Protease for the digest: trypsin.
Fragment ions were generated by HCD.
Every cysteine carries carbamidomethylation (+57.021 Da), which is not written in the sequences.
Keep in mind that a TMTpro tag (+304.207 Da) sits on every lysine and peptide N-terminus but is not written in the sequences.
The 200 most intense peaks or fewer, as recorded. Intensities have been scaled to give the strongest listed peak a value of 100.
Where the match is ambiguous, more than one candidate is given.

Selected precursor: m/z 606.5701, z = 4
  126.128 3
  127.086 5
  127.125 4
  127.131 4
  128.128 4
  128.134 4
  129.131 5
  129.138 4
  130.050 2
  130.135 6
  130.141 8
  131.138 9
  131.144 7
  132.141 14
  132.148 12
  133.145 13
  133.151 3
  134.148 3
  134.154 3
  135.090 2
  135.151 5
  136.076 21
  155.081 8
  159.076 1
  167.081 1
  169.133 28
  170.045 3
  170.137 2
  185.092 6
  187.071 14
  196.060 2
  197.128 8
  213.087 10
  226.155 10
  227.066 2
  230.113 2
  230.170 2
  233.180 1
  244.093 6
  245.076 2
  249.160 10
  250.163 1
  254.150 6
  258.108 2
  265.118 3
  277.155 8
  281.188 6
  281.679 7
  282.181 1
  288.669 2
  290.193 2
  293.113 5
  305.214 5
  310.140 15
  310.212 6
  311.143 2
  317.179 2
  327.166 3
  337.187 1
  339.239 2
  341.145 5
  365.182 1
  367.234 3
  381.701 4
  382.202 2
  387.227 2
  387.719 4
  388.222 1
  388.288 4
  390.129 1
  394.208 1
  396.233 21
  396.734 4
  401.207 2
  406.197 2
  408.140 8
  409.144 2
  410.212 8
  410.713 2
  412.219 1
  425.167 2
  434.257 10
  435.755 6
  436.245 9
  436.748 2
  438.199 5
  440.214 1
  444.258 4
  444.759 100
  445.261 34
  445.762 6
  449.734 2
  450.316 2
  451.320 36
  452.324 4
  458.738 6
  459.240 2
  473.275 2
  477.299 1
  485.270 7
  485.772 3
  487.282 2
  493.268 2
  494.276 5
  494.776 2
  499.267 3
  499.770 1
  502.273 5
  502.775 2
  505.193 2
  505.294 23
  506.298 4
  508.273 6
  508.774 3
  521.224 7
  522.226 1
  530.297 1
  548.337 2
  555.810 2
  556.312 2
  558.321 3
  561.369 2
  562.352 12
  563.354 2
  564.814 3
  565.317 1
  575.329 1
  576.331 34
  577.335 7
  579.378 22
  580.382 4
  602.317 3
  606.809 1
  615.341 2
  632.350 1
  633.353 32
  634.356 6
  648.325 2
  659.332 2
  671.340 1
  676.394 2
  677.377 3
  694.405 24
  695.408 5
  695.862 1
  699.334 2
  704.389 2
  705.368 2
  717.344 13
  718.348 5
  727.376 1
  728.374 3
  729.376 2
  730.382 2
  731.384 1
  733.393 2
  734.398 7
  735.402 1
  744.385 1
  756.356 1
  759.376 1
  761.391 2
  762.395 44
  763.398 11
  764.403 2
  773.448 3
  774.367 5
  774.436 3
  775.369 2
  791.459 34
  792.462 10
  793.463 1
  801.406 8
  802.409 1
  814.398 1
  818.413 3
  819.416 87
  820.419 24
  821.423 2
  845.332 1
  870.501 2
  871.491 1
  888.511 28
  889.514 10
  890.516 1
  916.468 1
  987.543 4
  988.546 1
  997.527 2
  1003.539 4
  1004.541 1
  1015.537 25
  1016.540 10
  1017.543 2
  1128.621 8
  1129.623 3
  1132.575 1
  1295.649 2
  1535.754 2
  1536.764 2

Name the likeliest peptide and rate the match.
1. EAAGEGPVLYEDPPDQK | 99%

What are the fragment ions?
mz,ion
444.759,y5(2+)
819.416,b6
762.395,b5
451.320,y1
576.331,b3
791.459,y4
445.261,y5(2+) M+1
633.353,b4
888.511,y5
169.133,PV-28 internal
1015.537,b8
694.405,y3
820.419,b6 M+1
505.294,b2
579.378,y2
396.233,y4(2+)
136.076,Imm-Y
310.140,DPP internal
132.141,tag reporter
187.071,GE internal
133.145,tag reporter
717.344,PVLYED internal
562.352,y2-17
132.148,tag reporter
763.398,b5 M+1
434.257,b1
889.514,y5 M+1
213.087,DP internal
249.160,LY-28 internal
1016.540,b8 M+1
792.462,y4 M+1
436.245,y5-17(2+)
131.138,tag reporter
408.140,YED internal
155.081,GP internal
1128.621,b9
801.406,b6-18
197.128,PV internal
277.155,LY internal
130.141,tag reporter
131.144,tag reporter
281.679,y2-17(2+)
734.398,a5
577.335,b3 M+1
521.224,LYED internal
185.092,DP-28 internal
310.212,PVL internal
254.150,GPV internal
130.135,tag reporter
634.356,b4 M+1
445.762,y5(2+) M+2
244.093,DQ internal
435.755,y5-18(2+)
341.145,PDQ internal
695.408,y3 M+1
502.273,y6(2+)
127.086,GP-28 internal
135.151,tag reporter
129.131,tag reporter
305.214,cleaved tag
438.199,PPDQ internal
718.348,PVLYED internal M+1
293.113,YE internal
129.138,tag reporter
452.324,y1 M+1
127.125,tag reporter
387.719,y4-17(2+)
987.543,a8
127.131,tag reporter
580.382,y2 M+1
396.734,y4(2+) M+1
1003.539,y6
128.134,tag reporter
506.298,b2 M+1
128.128,tag reporter
134.148,tag reporter
602.317,prec-17(4+)
1129.623,b9 M+1
773.448,y4-18
134.154,tag reporter
133.151,tag reporter
774.436,y4-17
265.118,YE-28 internal
677.377,y3-17
558.321,b3-18
367.234,GPVL internal
126.128,tag reporter
997.527,b8-18
170.137,PV-28 internal M+1
676.394,y3-18
436.748,y5-17(2+) M+1
548.337,a3
311.143,DPP internal M+1
258.108,AGE internal
406.197,LYE internal
821.423,b6 M+2
502.775,y6(2+) M+1
648.325,y8(2+)
563.354,y2-17 M+1
493.268,y6-18(2+)
870.501,y5-18
561.369,y2-18
425.167,DPPD internal
227.066,ED-18 internal
487.282,b2-18
409.144,YED internal M+1
764.403,b5 M+2
1535.754,b12
1295.649,y8
473.275,PVLY internal
615.341,b4-18
290.193,y2(2+)
505.193,YEDP internal
1017.543,b8 M+2
245.076,ED internal
387.227,y4-18(2+)
1536.764,b12 M+1
390.129,YED-18 internal
1132.575,y7
477.299,a2
159.076,GE-28 internal
871.491,y5-17
988.546,a8 M+1
695.862,y9-18(2+)
735.402,a5 M+1
802.409,b6-18 M+1
1004.541,y6 M+1
793.463,y4 M+2
282.181,y2-17(2+) M+1
388.222,y4-17(2+) M+1
916.468,b7
250.163,LY-28 internal M+1
890.516,y5 M+2
522.226,LYED internal M+1
744.385,b5-18